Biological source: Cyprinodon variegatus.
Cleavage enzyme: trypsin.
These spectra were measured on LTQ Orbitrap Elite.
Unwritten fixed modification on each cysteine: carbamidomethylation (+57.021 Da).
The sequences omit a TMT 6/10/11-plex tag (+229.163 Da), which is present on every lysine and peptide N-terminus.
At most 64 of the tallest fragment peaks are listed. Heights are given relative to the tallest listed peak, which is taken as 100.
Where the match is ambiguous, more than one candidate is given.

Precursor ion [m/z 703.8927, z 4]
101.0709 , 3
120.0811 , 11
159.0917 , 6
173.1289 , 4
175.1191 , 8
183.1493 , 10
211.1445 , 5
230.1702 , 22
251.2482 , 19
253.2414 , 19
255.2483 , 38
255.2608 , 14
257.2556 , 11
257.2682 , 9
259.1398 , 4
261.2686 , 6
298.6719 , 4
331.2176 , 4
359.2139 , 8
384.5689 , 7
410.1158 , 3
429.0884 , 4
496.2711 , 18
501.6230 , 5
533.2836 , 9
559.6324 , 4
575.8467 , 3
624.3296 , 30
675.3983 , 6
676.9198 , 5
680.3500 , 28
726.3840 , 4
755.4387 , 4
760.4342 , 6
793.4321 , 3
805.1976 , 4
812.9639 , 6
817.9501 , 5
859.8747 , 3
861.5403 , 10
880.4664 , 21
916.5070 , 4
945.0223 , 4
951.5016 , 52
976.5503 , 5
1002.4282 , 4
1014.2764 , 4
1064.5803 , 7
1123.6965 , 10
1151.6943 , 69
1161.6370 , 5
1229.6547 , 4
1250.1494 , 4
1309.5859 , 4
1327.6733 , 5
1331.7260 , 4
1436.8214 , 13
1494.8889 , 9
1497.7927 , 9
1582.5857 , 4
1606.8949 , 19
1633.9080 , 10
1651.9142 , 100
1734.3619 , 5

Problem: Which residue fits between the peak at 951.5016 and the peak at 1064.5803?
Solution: Peak-to-peak difference 113.0787; matches leucine or isoleucine (L/I), residue mass 113.0841.

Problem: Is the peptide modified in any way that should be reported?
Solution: No modifications to list.

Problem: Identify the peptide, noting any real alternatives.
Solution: EHQIGKPTSTNPIASIFAWTR [0.99]

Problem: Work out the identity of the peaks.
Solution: 1651.91 = b(11) | 1151.69 = b(6) | 951.50 = y(8) | 624.33 = b(3) | 680.35 = y(5) | 230.17 = tag ion | 880.47 = y(7) | 496.27 = b(2) | 1436.82 = b(9) | 120.08 = imm F | 183.15 = internal PI-CO | 1633.91 = b(11)-H2O | 1123.70 = a(6) | 533.28 = y(4) | 359.21 = b(1) | 175.12 = y(1) | 384.57 = b(6)+++ | 1064.58 = y(9) | 159.09 = imm W | 675.40 = b(8)++ | 760.43 = b(10)-H2O++ | 211.14 = internal PI | 817.95 = b(11)-NH3++ | 1161.64 = y(10) | 331.22 = a(1) | 259.14 = y(2)-NH3 | 101.07 = imm Q | 793.43 = y(6)

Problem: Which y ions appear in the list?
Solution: y1, y4, y5, y6, y7, y8, y9 and y10.

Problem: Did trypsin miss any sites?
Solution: None were missed.